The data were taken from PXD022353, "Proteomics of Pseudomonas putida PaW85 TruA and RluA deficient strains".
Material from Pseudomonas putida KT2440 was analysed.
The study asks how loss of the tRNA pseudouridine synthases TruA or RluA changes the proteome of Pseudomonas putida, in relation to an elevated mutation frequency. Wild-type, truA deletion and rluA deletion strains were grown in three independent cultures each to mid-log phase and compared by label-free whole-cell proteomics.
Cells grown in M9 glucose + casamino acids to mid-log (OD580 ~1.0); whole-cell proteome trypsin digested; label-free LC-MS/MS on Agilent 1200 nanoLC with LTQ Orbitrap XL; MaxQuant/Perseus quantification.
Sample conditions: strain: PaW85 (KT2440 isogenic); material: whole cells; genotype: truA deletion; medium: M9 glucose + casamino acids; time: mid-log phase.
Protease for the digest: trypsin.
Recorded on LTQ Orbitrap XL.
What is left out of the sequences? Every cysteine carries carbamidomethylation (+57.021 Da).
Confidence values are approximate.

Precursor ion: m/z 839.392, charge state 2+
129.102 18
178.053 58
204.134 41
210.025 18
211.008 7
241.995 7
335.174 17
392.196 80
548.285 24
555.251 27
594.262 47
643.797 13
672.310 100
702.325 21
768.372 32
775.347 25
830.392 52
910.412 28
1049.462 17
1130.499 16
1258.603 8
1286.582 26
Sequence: (pyro)-QRGTEFHAGYGVGMGK
Assignment confidence: 0.99
Calculated mass: 1676.7729 Da | Source protein: Large ribosomal subunit protein bL27 (rpmA, Q88Q09) | Protein positions: 40-55 | Taxon: Pseudomonas putida | Residues whose order the peaks leave open: Q1-E5, H7-A8, G9-Y10, G15-K16
Identified fragments: 672.310 b13++, 392.196 y4+, 830.392 precursor-H2O++, 594.262 b11++, 204.134 y2+, 768.372 y8+, 910.412 b8+, 555.251 b5+, 1286.582 b12+, 548.285 y6+, 702.325 b6+, 129.102 y1-H2O+, 335.174 y3+, 1130.499 b10+, 643.797 b12++